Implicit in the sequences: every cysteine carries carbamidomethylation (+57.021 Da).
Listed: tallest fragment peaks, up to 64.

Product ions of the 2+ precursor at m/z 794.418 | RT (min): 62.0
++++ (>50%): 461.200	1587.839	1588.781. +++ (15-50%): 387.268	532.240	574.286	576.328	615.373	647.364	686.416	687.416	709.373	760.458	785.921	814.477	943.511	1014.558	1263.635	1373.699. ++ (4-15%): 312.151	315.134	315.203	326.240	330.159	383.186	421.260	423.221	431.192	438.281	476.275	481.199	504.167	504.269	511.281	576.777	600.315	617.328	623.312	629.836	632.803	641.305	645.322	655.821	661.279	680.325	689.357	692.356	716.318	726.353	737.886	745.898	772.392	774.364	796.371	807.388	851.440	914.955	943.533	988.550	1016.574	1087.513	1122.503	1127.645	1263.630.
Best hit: ITDMLAQEADIIVR (prob. 0.80) / ITDMLAEQADIIVR (prob. 0.20)
These differ by one swap of neighbours.
Neutral mass: 1586.821 Da
Peak assignments, assuming the first: 312.151 b(3)-H2O, 326.240 int(IIV), 330.159 b(3), 387.268 y(3), 431.192 int(DMLA), 461.200 b(4), 574.286 b(5), 615.373 y(5), 617.328 a(6), 629.836 y(11)(2+), 645.322 b(6), 686.416 y(6), 737.886 y(13)(2+), 785.921 prec-NH3(2+), 943.511 y(8), 1014.558 y(9), 1127.645 y(10), 1373.699 y(12), 1587.839 prec

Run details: The peptides result from digestion with trypsin.